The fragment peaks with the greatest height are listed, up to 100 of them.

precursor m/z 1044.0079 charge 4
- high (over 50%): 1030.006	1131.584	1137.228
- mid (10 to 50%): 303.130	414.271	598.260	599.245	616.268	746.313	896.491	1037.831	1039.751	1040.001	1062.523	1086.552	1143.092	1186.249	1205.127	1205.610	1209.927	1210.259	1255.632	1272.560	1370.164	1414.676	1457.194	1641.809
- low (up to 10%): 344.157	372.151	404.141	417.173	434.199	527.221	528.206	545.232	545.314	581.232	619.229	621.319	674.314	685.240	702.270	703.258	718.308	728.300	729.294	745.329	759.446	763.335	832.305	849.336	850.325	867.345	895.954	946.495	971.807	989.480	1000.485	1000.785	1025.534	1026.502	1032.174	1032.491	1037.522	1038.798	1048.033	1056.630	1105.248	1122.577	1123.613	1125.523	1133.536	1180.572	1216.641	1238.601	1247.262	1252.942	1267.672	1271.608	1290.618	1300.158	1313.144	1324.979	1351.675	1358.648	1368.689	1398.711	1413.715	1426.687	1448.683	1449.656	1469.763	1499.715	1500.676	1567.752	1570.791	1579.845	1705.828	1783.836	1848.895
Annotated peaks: 895.954 = y16++, 1030.006 = y19++, 1086.552 = y20++, 1143.092 = y21++, 1300.158 = y23++, 1368.689 = y24++, 1137.228 = y30+++, 1186.249 = y31+++, 1209.927 = y32+++, 1290.618 = y35+++, 303.130 = b3, 417.173 = b5, 545.232 = b6, 616.268 = b7, 763.335 = b8, 527.221 = b6-H2O, 528.206 = b6-NH3, 598.260 = b7-H2O, 599.245 = b7-NH3, 745.329 = b8-H2O, 746.313 = b8-NH3, 344.157 = internal TGGQ, 674.314 = internal PQSVFD, 1210.259 = y32+++ isotope
Candidate: SNTGGQAFPQSVFDHWQILPGNPMEAGTRPYGIVQDTR selected as M+1
Probability correct: 85%
Share of listed intensity explained: 41%
Cleavages seen: 11 of 37
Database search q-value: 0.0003
Taxon: Psylliodes chrysocephalus
Observed mass: 4172.002 Da (M+1 peak)

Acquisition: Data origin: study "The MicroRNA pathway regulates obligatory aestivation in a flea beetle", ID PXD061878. The sample is from Psylliodes chrysocephalus. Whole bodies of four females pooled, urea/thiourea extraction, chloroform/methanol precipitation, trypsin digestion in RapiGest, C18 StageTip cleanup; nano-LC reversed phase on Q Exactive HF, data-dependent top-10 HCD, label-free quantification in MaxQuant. Recorded for this sample: material: whole body, adult females (pool of 4). For digestion, trypsin was used. Precursor fragmentation: HCD.